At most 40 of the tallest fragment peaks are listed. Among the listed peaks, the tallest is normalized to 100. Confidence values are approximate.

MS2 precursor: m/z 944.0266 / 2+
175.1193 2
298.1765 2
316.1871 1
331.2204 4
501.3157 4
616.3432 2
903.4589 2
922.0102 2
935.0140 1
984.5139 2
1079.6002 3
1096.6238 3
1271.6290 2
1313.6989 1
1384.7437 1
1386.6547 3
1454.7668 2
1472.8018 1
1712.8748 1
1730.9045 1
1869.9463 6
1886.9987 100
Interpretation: TTIVAASFPGGVVLAGDRR
Est. probability: 0.90
Also possible: none close
Modifications: none; Error: +0.7 ppm; Intensity explained: 14%; Measured neutral mass: 1886.039 Da; Termini: one end was not made by the enzyme
Labelled peaks: 175.1193 y1+ | 331.2204 y2+ | 1096.6238 y11+ | 1472.8018 y15+ | 316.1871 b3+ | 1079.6002 y11-NH3+ | 1313.6989 y13-NH3+ | 1384.7437 y14-NH3+ | 298.1765 b3-H2O+ | 984.5139 b11-H2O+ | 935.0140 precursor-H2O++

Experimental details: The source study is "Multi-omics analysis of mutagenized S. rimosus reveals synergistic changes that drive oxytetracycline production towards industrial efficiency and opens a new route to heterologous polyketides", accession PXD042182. The sample under study is from Streptomyces rimosus subsp. rimosus. Protein digestion was performed with trypsin. MS instrument: Q Exactive HF. These are deconvoluted peaks, so an ion of higher charge, the precursor included, can appear at its 1+ m/z.